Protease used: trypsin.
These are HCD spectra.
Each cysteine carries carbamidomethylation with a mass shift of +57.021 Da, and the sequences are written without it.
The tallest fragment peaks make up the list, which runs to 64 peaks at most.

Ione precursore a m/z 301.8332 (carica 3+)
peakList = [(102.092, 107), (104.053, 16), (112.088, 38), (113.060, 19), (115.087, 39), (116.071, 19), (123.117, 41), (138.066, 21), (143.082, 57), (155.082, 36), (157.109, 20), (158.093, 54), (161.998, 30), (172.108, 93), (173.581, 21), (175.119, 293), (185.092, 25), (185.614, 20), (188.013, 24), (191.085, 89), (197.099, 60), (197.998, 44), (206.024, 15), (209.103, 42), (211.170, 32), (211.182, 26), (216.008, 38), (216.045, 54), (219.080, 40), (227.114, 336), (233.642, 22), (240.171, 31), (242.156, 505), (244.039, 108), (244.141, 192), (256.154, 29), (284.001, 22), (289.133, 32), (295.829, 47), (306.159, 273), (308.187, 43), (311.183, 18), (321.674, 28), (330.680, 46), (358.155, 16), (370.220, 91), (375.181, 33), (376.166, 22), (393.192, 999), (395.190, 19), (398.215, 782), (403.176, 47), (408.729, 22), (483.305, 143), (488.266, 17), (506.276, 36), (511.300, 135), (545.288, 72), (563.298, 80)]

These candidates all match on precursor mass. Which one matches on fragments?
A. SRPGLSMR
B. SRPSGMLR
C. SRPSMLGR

Answer: A
Number of matched b and y ions: 12 for A, 5 for B and 5 for C.

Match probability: 99%
Annotated peaks:
| m/z | ion |
|---|---|
| 175.119 | y1 |
| 306.159 | y2 |
| 393.192 | y3 |
| 197.099 | y3^2 |
| 506.276 | y4 |
| 563.298 | y5 |
| 330.680 | y6^2 |
| 408.729 | y7^2 |
| 244.141 | b2 |
| 398.215 | b4 |
| 511.300 | b5 |
| 256.154 | b5^2 |
| 157.109 | y1-18 |
| 158.093 | y1-17 |
| 289.133 | y2-17 |
| 375.181 | y3-18 |
| 376.166 | y3-17 |
| 488.266 | y4-18 |
| 545.288 | y5-18 |
| 321.674 | y6-18^2 |
| 227.114 | b2-17 |
| 370.220 | a4 |
| 483.305 | a5 |
| 295.829 | precursor-18^3 |
| 155.082 | internal PG |
| 191.085 | internal SM-28 |
| 219.080 | internal SM |
| 311.183 | internal RPG |
| 104.053 | imm(M) |
| 112.088 | imm(R-17) |